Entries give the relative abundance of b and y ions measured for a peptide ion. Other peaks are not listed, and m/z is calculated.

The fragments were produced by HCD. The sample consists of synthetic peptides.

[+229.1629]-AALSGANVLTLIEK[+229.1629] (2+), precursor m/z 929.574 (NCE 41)
301.207 699 b1
372.244 999 b2
376.276 549 y1
485.328 539 b3
505.318 420 y2
572.361 330 b4
618.402 310 y3
629.382 340 b5
700.419 360 b6
731.486 190 y4
814.462 949 b7
832.534 230 y5
913.530 450 b8
945.618 160 y6
1026.615 240 b9
1044.687 50 y7
1127.662 150 b10
1158.729 50 y8
1229.767 20 y9
1240.746 40 b11
1286.788 30 y10
1353.830 20 b12
1373.820 50 y11
1482.873 10 b13
1486.904 10 y12

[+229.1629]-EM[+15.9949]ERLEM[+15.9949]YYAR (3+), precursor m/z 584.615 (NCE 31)
175.119 999 y1
246.156 91 y2
359.213 182 b1
396.200 363 b4^2
409.219 182 y3
506.248 182 b2
517.263 454 b6^2
559.277 363 y8^2
572.283 454 y4
590.781 182 b7^2
623.798 182 y9^2
635.291 182 b3
672.312 363 b8^2
719.318 363 y5
753.844 363 b9^2
789.362 363 b10^2
848.361 182 y6
961.445 182 y7

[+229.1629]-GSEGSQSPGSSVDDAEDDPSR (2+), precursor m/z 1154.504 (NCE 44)
175.119 290 y1
262.151 30 y2
287.192 70 b1
359.204 999 y3
374.224 60 b2
474.231 70 y4
503.266 100 b3
560.288 80 b4
589.258 20 y5
647.320 100 b5
775.378 120 b6
789.337 80 y7
862.410 70 b7
904.364 40 y8
1016.485 10 b9

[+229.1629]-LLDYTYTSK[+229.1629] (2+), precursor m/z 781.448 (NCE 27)
343.254 490 b1
376.276 160 y1
456.338 280 b2
463.308 150 y2
564.355 190 y3
571.365 999 b3
727.419 150 y4
734.429 150 b4
828.466 180 y5
835.476 130 b5
991.530 410 y6
998.540 50 b6
1099.587 40 b7
1106.557 140 y7
1186.619 20 b8
1219.641 140 y8

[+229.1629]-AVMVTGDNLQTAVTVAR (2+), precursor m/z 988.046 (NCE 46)
175.119 330 y1
246.156 70 y2
301.207 999 b1
345.224 40 y3
400.276 659 b2
446.272 60 y4
531.316 480 b3
545.341 30 y5
616.378 40 y6
630.385 250 b4
717.425 20 y7
731.432 90 b5
788.454 30 b6
845.484 20 y8
903.481 150 b7
958.568 10 y9
1017.524 150 b8
1072.611 70 y10
1130.608 30 b9
1244.659 20 y12
1345.707 10 y13

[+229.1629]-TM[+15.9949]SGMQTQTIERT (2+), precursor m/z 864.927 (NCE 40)
276.167 895 y2
331.218 999 b1
405.209 151 y3
478.253 81 b2
518.293 279 y4
565.285 221 b3
619.341 221 y5
622.307 209 b4
747.400 302 y6
753.347 232 b5
848.447 221 y7
881.406 209 b6
976.506 163 y8
1107.546 93 y9
1164.568 465 y10
1251.600 349 y11

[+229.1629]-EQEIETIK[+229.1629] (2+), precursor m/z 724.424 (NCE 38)
359.213 709 b1
376.276 979 y1
487.271 410 b2
489.360 320 y2
590.407 599 y3
616.314 999 b3
719.450 500 y4
729.398 460 b4
832.534 310 y5
858.441 609 b5
959.488 420 b6
961.577 170 y6
1072.572 260 b7
1089.635 200 y7

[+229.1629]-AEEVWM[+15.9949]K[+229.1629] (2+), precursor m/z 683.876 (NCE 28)
301.207 529 b1
376.276 559 y1
430.250 679 b2
523.311 240 y2
559.292 829 b3
658.361 999 b4
709.390 480 y3
808.459 250 y4
844.440 280 b5
937.501 170 y5
991.476 90 b6
1066.544 120 y6

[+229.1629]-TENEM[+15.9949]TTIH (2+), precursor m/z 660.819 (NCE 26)
156.077 999 y1
269.161 170 y2
370.208 70 y3
471.256 30 y4
703.346 90 b4
850.381 100 b5
951.429 120 b6
1052.477 400 b7
1165.561 789 b8

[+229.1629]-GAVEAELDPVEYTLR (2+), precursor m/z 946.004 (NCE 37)
175.119 190 y1
287.192 100 b1
288.203 40 y2
358.229 240 b2
389.251 20 y3
457.297 170 b3
552.314 160 y4
586.340 240 b4
657.377 120 b5
681.357 20 y5
786.419 200 b6
877.478 999 y7
899.504 70 b7
992.505 20 y8
1014.531 440 b8
1105.589 30 y9
1210.652 20 b10
1234.631 20 y10
1305.668 40 y11
1339.694 20 b11
1434.711 30 y12
1533.780 20 y13

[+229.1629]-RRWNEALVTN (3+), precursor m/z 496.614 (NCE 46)
133.061 549 y1
234.108 100 y2
364.730 40 b3^2
386.271 40 b1
421.751 160 b4^2
486.272 999 b5^2
521.791 410 b6^2
542.372 20 b2
578.333 90 b7^2
842.495 40 b4
971.537 40 b5
1042.574 60 b6

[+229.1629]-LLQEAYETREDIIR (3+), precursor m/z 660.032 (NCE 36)
175.119 579 y1
288.203 40 y2
343.254 220 b1
401.233 20 y6^2
401.287 430 y3
451.756 529 y7^2
456.338 190 b2
516.314 80 y4
584.397 180 b3
597.809 10 y9^2
633.328 250 y10^2
645.357 190 y5
667.369 50 b9^2
697.849 30 y11^2
713.440 320 b4
731.891 20 b10^2
761.878 80 y12^2
784.477 280 b5
789.404 999 b11^2
801.458 10 y6
818.420 210 y13^2
845.946 270 b12^2
902.505 240 y7
947.540 100 b6
1076.583 180 b7
1194.611 10 y9